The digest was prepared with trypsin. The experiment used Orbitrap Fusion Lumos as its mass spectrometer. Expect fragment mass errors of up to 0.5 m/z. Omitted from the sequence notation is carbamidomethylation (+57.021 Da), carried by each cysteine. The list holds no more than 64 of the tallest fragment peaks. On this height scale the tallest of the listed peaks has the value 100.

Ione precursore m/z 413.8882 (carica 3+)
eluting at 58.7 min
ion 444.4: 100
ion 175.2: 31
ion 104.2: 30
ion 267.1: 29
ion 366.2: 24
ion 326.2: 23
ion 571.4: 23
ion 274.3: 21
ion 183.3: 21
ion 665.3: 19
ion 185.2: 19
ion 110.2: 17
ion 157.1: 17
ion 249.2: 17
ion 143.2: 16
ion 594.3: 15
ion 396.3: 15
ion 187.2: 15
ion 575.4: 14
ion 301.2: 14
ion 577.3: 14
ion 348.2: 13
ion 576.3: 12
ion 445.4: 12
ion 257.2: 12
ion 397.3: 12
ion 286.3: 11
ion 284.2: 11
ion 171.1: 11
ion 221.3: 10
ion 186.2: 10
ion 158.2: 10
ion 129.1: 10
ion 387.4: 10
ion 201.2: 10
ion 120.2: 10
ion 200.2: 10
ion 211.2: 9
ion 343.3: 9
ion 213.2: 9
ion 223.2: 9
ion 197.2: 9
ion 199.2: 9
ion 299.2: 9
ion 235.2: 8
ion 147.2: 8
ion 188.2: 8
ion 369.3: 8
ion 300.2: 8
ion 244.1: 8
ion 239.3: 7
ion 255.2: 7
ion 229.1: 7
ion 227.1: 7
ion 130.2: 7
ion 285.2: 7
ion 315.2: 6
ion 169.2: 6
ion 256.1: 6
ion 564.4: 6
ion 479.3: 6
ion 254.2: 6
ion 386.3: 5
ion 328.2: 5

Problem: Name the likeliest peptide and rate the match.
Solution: EHVLDAMGLVR
Probability: 99%
Other possibilities: n/a

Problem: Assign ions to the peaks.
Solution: immonium M 104.2, immonium H 110.2, y(1)-18 157.1, y(1) 175.2, y(2)-17 257.2, b(2) 267.1, y(2) 274.3, b(3)-18 348.2, b(3) 366.2, y(3)-18 369.3, y(3) 387.4, y(4) 444.4, y(4)+i 445.4, b(4) 479.3, y(5) 575.4, b(5) 594.3, b(6) 665.3

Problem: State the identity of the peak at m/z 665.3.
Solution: m/z 665.3 = b(6); the first 6 residues (EHVLDA), charge 1+.